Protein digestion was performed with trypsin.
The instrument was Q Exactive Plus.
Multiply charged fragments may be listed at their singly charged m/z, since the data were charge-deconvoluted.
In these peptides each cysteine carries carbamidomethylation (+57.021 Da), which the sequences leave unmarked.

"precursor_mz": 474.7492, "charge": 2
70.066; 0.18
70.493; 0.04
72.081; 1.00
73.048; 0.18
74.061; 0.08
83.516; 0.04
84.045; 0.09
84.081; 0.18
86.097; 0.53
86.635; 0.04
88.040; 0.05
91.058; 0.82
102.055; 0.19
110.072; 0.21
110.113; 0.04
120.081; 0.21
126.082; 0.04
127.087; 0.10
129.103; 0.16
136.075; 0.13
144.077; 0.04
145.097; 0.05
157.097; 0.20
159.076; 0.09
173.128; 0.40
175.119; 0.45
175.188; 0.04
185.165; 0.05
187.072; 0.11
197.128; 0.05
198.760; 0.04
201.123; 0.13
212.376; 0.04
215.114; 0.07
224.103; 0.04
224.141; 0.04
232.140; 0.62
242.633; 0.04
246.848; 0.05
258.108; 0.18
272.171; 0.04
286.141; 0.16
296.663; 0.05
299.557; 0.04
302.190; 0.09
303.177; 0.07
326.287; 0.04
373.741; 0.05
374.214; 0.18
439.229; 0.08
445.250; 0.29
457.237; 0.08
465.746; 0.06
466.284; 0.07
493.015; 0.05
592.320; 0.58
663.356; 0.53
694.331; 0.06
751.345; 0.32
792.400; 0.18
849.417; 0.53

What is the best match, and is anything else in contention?
VGEAFAAQR
Reliability: 0.99

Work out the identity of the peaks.
- 175.119: y1
- 303.177: y2
- 374.214: y3
- 445.250: y4
- 592.320: y5
- 296.663: y5^2
- 663.356: y6
- 792.400: y7
- 849.417: y8
- 157.097: b2
- 286.141: b3
- 129.103: a2
- 465.746: parent-18^2
- 159.076: internal-GE-28
- 187.072: internal-GE
- 258.108: internal-GEA
- 72.081: imm(V)
- 84.045: imm(E-18)
- 102.055: imm(E)
- 120.081: imm(F)

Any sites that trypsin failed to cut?
No site was missed.

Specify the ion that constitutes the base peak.
The m/z 72.081 peak is imm(V), meaning the immonium ion of valine.

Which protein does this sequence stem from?
Aminotransferase class III-fold pyridoxal phosphate-dependent enzyme (GNQ48_25270, A0A232D8K8), residues 265 to 273 (other genes whose proteins hold it: 9).